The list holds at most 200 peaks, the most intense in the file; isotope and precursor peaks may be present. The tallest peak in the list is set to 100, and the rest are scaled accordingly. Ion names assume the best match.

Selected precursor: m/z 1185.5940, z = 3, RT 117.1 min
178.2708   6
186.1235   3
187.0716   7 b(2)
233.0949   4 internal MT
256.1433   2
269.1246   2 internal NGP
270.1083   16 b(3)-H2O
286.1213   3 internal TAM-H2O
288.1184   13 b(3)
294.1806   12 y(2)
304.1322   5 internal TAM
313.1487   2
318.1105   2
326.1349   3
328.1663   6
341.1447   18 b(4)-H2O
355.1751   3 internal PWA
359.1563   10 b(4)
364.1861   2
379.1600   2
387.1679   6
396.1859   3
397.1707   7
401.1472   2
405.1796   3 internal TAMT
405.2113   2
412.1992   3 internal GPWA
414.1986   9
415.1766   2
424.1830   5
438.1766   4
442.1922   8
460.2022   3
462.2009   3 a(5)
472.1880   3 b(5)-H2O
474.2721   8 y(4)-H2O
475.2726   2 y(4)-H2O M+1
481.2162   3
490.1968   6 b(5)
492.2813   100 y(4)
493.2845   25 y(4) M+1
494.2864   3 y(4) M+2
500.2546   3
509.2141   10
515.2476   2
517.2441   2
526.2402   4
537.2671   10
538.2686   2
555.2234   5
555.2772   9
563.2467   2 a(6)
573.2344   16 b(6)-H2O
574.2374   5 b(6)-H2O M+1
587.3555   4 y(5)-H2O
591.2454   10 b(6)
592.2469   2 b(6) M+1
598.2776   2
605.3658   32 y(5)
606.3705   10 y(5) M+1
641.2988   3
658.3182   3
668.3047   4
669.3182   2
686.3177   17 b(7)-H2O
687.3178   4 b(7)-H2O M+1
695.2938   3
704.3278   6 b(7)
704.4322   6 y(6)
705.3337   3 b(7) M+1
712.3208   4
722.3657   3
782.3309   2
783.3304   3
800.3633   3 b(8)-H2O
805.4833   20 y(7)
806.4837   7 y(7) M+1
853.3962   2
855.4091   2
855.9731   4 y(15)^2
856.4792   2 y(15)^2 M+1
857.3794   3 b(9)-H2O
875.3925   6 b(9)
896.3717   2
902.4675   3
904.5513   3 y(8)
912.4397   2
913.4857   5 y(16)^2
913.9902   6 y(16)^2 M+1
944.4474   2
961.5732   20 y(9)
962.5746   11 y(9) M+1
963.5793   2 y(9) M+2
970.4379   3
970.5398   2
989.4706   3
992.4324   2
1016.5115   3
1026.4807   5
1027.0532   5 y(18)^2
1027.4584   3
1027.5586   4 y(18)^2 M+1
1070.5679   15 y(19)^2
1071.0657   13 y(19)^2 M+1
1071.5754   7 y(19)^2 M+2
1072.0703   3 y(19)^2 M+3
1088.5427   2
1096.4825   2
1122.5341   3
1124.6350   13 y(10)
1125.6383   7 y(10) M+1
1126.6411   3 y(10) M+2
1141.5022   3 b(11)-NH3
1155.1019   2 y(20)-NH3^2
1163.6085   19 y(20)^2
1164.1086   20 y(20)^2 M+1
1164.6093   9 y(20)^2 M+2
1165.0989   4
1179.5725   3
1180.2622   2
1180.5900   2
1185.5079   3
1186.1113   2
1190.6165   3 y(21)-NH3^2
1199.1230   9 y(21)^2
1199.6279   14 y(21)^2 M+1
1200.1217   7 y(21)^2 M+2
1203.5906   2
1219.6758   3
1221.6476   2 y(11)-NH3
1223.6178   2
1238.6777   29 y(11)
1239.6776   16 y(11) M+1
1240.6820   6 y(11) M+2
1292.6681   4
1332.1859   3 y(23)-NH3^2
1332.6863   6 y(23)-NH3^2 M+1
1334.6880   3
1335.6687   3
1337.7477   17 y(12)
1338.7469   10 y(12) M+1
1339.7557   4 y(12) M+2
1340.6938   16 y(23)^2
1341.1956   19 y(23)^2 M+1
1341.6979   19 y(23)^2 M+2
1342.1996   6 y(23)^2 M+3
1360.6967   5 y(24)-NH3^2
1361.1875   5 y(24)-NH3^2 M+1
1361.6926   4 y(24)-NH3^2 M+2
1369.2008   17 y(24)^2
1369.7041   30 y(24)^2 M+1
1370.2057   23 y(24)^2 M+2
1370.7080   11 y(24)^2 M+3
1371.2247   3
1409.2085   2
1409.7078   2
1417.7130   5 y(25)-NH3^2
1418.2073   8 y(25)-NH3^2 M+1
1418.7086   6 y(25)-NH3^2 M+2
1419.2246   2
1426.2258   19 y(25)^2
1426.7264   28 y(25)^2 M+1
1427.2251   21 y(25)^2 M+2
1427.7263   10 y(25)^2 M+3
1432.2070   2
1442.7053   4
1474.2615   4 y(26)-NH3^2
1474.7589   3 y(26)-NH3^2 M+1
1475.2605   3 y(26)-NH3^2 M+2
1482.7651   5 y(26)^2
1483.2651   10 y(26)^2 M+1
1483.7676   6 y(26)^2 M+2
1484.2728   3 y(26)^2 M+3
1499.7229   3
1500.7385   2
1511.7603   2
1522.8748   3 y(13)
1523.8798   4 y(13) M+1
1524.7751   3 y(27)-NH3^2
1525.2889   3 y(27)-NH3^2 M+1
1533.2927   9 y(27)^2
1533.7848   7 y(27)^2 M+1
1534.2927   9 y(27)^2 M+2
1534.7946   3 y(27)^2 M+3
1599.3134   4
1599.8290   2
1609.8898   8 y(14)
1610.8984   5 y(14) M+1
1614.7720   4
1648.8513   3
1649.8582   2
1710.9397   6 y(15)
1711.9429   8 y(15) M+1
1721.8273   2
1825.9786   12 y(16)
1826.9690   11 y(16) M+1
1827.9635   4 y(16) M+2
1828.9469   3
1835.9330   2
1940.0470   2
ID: GETAMTINGPWAWSNIDTSK(cam)VNYGVTVLPTFK
Reliability: 0.90
Runners-up: none
Mods: carbamidomethylation on K20 | Molecular formula: C161H244N40O49S | Precursor mass error: +1.4 ppm | Source protein: Maltose/maltodextrin-binding periplasmic protein (malE, P0AEX9) | Position in protein: 246-277 | Organism: Escherichia coli

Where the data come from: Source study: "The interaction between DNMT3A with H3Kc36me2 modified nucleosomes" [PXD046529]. Source species: Homo sapiens. The sample: material: recombinant DNMT3A1 (1-427) in complex with H3Kc36me2 nucleosomes; treatment: EDC/sulfo-NHS cross-linking; extract: gel bands above DNMT3A1 1-427, tryptic digest. Digested with trypsin. Acquisition instrument: Orbitrap Fusion Lumos.